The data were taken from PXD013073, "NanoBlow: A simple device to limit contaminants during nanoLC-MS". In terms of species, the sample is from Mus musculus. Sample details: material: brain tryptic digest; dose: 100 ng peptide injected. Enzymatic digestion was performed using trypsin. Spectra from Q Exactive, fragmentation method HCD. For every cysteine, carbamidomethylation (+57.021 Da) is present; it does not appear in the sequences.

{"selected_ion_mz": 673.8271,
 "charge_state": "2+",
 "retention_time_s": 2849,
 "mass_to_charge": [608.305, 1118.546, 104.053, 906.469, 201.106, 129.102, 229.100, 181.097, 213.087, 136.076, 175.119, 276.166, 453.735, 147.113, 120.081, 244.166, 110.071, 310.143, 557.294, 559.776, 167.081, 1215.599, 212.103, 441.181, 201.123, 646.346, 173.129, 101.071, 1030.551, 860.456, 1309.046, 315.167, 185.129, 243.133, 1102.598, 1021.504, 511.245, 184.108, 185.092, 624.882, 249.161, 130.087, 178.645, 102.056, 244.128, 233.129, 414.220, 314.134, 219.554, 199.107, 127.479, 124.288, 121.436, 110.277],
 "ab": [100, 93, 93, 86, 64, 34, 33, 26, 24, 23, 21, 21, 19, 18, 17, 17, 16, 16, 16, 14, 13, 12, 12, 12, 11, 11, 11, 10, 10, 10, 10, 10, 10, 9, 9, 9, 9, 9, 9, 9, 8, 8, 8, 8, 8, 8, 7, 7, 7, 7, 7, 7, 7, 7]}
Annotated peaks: {"175.12": "y1", "276.17": "y2", "646.35": "y5", "906.47": "y7", "453.74": "y7^2", "1021.50": "y8", "511.25": "y8^2", "1118.55": "y9", "559.78": "y9^2", "1215.60": "y10", "608.31": "y10^2", "229.10": "b2", "441.18": "b4", "315.17": "y5-NH3^2", "201.11": "a2", "185.09": "int. PD-CO", "213.09": "int. PD", "101.07": "Imm-Q", "102.06": "Imm-E", "104.05": "Imm-M", "136.08": "Imm-Y"}
Assignment: MPPDPYLQETR
Probability: 0.99
Molecular formula: C59H91N15O19S | Calculated mass: 1345.6336 Da | Explained intensity: 64% | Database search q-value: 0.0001 | Source protein: Proline-rich transmembrane protein 1 (Prrt1, O35449) | Protein positions: 107-117 | Taxon: Mus musculus | Observed mass: 1345.640 Da | Order not fixed by the main ion series: P5-Y6, L7-E9